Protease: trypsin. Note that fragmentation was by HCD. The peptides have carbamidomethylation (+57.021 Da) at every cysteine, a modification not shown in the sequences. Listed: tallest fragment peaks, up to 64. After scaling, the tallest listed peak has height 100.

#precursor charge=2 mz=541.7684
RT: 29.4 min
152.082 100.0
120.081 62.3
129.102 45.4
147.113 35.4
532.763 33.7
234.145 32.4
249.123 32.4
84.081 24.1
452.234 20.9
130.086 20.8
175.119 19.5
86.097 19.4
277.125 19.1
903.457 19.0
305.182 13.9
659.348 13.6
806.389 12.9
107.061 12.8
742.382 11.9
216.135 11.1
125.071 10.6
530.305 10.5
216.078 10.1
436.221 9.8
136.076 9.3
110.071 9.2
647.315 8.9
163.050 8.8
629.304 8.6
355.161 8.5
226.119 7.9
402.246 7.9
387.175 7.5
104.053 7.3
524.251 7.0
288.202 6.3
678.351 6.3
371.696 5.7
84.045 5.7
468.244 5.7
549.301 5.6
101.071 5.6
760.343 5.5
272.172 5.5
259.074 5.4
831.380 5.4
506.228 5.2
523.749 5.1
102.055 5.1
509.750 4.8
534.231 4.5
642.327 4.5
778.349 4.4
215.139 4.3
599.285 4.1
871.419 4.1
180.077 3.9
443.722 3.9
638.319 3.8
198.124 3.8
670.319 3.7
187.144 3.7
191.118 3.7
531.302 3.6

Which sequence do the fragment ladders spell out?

The precursor at m/z 541.7684, charge 2+, has a neutral mass of 1081.522 Da.

y series read C-terminus first; origin at water plus a proton (19.018):
y1 147.113: +128.095 = K
y2 234.145: +87.032 = S
y3 305.182: +71.037 = A
y4 436.221: +131.039 = M
y5 549.301: +113.080 = L/I
y6 678.351: +129.050 = E
y8 903.457: +225.106 = a gap, perhaps P + Q
The whole peptide (MH+) lies 179.07 above the last y ion, matching H with the terminal +42.01

b ions, from the N-terminus, starting at a proton (1.007):
b1 180.077: +179.070 = H with the terminal +42.01
b2 277.125: +97.048 = P
b4 534.231: +257.106 = a gap, perhaps A + W, or E + Q
b5 647.315: +113.084 = L/I
b6 778.349: +131.034 = M
The last b ion falls 286.17 short of MH+ minus water, which corresponds to an unread stretch

Joining the ladders at b 277.125 and y 678.351: 128.06 = Q

For the matched peptide, (+42.01)-HPQELMASK, the calculated mass is 1081.523 Da. These steps cannot tell L from I.

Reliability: 90%
Marked peaks: imm E-H2O = 84.045, imm K-NH3 = 84.081, imm L/I = 86.097, imm Q = 101.071, imm E = 102.055, imm M = 104.053, imm H = 110.071, y1-H2O = 129.102, y1-NH3 = 130.086, y1 = 147.113, a1 = 152.082, b1 = 180.077, internal-PQ-CO = 198.124, y2-H2O = 216.135, internal-PQ = 226.119, y2 = 234.145, b2 = 277.125, y3 = 305.182, internal-PQE = 355.161, b3-H2O = 387.175, y4 = 436.221, y8-NH3^2+ = 443.722, y8^2+ = 452.234, internal-PQEL = 468.244, y5-H2O = 531.302, prec-H2O^2+ = 532.763, b4 = 534.231, y5 = 549.301, internal-PQELM = 599.285, b5-H2O = 629.304, b5 = 647.315, internal-PQELMA = 670.319, y6 = 678.351, b6-H2O = 760.343, b6 = 778.349, b7-H2O = 831.380, y8 = 903.457